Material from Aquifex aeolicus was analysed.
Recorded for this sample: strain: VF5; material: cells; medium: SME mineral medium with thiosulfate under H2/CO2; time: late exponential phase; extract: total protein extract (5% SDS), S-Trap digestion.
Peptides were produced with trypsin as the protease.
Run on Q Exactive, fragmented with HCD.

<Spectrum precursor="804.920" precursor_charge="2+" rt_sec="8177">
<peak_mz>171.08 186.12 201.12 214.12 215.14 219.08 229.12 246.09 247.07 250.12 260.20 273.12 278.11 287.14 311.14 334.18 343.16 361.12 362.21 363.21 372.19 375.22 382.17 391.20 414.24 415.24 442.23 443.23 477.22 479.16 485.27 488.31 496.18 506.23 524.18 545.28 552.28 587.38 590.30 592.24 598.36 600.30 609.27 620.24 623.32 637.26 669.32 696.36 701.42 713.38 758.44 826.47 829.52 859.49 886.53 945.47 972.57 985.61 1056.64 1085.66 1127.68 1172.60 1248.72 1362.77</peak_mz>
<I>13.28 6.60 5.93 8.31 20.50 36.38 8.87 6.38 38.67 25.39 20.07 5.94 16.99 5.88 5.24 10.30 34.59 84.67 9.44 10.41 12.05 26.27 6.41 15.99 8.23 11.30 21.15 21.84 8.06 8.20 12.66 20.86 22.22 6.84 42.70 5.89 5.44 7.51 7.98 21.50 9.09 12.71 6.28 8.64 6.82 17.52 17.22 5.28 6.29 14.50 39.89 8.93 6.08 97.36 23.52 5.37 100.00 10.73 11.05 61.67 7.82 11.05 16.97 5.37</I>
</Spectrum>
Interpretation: DMNYLITGNVIDLK
How sure: very strong
PTMs: none; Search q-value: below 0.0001
Fragment matches: int. NV-CO at 186.12 | int. ID-CO at 201.12 | int. NV at 214.12 | int. IT at 215.14 | a2 at 219.08 | int. ID at 229.12 | int. MN at 246.09 | b2 at 247.07 | int. NY-CO at 250.12 | y2 at 260.20 | int. TGN at 273.12 | int. NY at 278.11 | b3 at 361.12 | int. TGNV at 372.19 | y3 at 375.22 | int. NYL at 391.20 | int. NVID at 442.23 | y4 at 488.31 | a4 at 496.18 | b4 at 524.18 | y5 at 587.38 | a5 at 609.27 | b5-NH3 at 620.24 | b5 at 637.26 | y6 at 701.42 | y7 at 758.44 | y8 at 859.49 | y9 at 972.57 | y10 at 1085.66 | y11 at 1248.72 | y12 at 1362.77
Probable second peptide in the scan: AVYFAAVGGVATLLQK, charge 2, m/z 804.46; its peaks: b3 at 334.18 | b5 at 552.28 | b6 at 623.32 | y8 at 829.52 | y9 at 886.53 | y10 at 985.61 | y11 at 1056.64 | y12 at 1127.68